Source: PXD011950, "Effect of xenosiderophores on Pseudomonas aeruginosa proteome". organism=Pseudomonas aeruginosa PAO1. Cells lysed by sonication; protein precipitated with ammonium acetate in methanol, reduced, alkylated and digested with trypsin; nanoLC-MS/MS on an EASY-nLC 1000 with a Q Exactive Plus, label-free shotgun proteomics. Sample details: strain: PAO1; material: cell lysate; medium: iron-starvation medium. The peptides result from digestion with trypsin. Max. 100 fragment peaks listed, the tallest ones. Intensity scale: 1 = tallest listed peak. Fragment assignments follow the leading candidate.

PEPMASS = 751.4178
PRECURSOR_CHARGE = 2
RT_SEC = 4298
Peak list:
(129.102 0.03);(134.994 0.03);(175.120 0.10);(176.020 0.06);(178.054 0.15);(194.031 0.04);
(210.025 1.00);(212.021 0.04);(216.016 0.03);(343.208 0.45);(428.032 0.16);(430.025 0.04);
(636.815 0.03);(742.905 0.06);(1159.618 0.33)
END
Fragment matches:
- 175.120: y1
- 343.208: y3
- 1159.618: b11
- 636.815: y12-NH3++
- 742.905: p-NH3++
Match: LVLAAPGEHRDPAR
Conf.: toss-up, 60%